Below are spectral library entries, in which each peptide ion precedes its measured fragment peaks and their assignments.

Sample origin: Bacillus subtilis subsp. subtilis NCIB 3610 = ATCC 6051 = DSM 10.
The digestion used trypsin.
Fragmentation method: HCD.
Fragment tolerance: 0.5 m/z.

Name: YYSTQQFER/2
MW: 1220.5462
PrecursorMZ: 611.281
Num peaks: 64
212.21 8
213.18 7
214.16 14
226.05 7
229.15 6
244.24 9
249.01 7
299.09 80 a2
300.18 34
301.11 7
304.20 7 y2
327.05 16 b2
328.06 7
341.10 9
343.26 8
355.04 7
361.14 6
367.30 8
372.42 6
395.27 17
396.08 6
412.13 6
417.06 6
452.16 7
454.97 7
466.33 9
478.38 7
480.21 6
495.14 7
496.87 7
512.78 6
530.31 11
540.68 7
551.24 6
566.26 10
568.16 7
577.00 9
579.13 10 y4
580.18 10
583.28 7
584.20 16
593.77 20
594.59 6
595.23 11
690.19 7 y5-NH3
691.25 7
707.17 7 y5
708.17 15
761.33 6
762.35 6
808.32 9 y6
809.27 20
819.27 9
862.12 6
863.40 17
878.39 7 y7-NH3
882.40 8
895.27 31 y7
896.38 100
897.71 9
1009.20 12
1010.42 24
1011.33 7
1059.45 14
Posterior probability: 99%

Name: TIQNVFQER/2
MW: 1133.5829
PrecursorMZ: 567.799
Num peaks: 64
201.13 7
209.14 7
213.04 7
215.13 25 b2
217.15 8
225.11 8
226.09 21
227.11 8
229.11 8
237.16 7
240.06 10
242.09 9
243.02 12
251.15 11
258.13 20
276.17 9
280.20 10
286.22 7 y2-H2O
297.11 11
304.17 18 y2
324.07 9
325.08 15 b3-H2O
341.89 21
343.23 8 b3
351.05 8
355.12 9
356.09 9
397.10 9
402.04 9
415.19 8 y3-NH3
427.18 8
432.22 24 y3
433.25 7 y3 M+1
436.22 10
440.09 7 b4-NH3
443.27 15
452.00 60
454.14 11
455.11 12
457.15 7 b4
460.81 10 y7++
469.19 19
511.13 12
532.08 7
535.90 8
540.25 15
550.21 13
551.17 12
559.05 8 precursor-H2O++
562.16 10
579.25 77 y4
580.26 21 y4 M+1
678.23 29 y5
679.30 8 y5 M+1
775.25 7 y6-NH3
791.26 10
792.32 71 y6
793.39 17 y6 M+1
884.07 8
902.18 8
903.29 27
904.30 9
920.39 100 y7
921.51 33 y7 M+1
Posterior probability: 99%

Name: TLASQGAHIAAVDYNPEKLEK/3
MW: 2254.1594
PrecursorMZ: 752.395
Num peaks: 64
215.14 58 b2
216.12 9
223.07 6
227.18 10
240.09 5
251.17 9 b5++
258.14 7
266.14 9
268.14 5 b3-H2O
286.11 17 b3
287.08 5
337.15 4
355.13 21 b4-H2O
356.11 5 b4-H2O M+1
372.26 8 y6++ or y3-NH3
373.15 5
379.19 6
389.23 11 y3
390.20 5
393.30 5
394.13 5
450.14 9
468.16 8
469.18 5
476.02 5
481.22 7
511.20 5
517.24 15 y4
521.21 4
524.21 7
552.17 17 b12-H2O++ or b12-NH3++
553.22 5
562.21 4
594.19 6
597.26 9
637.31 7
665.28 18
666.31 7
735.22 5
736.29 12 y13-H2O++
737.38 7
743.33 36 y6
744.37 16 y6 M+1
745.46 9
766.19 4 b8
795.88 5
807.43 12
813.99 8 y14++
857.34 10 y7
858.37 5 y7 M+1
874.64 6
878.13 5 y16++
879.13 7
884.12 5
906.48 6
924.37 4
933.67 12
950.50 8 b10
985.65 14 y18++
986.57 5
1012.66 15
1021.56 100
1135.42 8 y9
1136.44 8
Posterior probability: 99%

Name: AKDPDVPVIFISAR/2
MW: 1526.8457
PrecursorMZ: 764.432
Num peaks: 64
200.31 9 b2
201.03 8
213.12 34
214.09 7
226.04 7
228.06 8 y2-H2O
232.17 6
233.23 7
243.14 8
244.14 8
246.19 6 y2
272.11 26
273.07 7
280.12 6
284.13 5
297.19 15 b3-H2O
298.11 7
310.21 7
311.27 5
312.21 17
313.12 8
315.21 42 b3
316.18 17
328.09 35
329.12 12
333.21 20 y3
334.13 9
369.16 6
376.09 7
377.17 7
389.19 13
390.05 12
399.11 9
405.14 5
427.12 9
428.16 6
433.21 8
446.23 8 y4
447.24 6
452.26 6
457.19 9
511.16 5
555.16 7
570.24 5
583.18 6
593.28 8 y5
594.24 7
607.81 7
626.10 6 b6
627.22 5
699.36 6
706.23 10 y6 or b7-NH3
737.28 5
747.30 11
748.29 11
802.22 5
902.45 60 y8
903.42 100
904.52 28
1001.50 13 y9
1002.54 26
1003.50 5
1116.64 5 y10
1117.52 8
Posterior probability: 99%